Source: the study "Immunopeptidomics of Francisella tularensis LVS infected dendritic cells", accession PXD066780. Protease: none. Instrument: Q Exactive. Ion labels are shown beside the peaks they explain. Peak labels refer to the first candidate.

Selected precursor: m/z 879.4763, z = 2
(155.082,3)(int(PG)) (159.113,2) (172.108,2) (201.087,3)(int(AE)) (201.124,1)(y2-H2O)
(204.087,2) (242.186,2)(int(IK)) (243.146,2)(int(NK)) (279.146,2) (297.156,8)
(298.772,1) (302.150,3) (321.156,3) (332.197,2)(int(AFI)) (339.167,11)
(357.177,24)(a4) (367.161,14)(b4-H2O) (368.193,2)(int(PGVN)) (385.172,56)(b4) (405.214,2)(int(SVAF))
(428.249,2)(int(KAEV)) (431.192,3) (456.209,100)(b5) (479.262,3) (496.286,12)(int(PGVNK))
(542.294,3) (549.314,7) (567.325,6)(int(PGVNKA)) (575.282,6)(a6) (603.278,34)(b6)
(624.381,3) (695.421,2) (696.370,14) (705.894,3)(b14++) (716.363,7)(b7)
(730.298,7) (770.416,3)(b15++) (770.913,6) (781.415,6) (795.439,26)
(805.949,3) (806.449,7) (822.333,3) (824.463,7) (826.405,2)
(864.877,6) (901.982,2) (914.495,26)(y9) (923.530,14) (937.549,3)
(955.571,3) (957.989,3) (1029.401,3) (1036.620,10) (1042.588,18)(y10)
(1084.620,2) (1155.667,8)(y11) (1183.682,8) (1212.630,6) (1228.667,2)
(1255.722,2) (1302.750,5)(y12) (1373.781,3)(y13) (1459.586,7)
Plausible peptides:
- (-17.03)-QSSVAFIKPGVNKAEVT	90%
Formula: C79H128N20O25 | Calculated mass: 1756.9359 Da | Precursor error: +1.2 ppm | Share of listed intensity explained: 62% | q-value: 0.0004 | Protein match: SLAM family member 5 (Cd84, Q18PI6) | Taxon: Mus musculus | Observed mass: 1756.938 Da | Residues whose order the peaks leave open: Q1-V4, P9-A14, V16-T17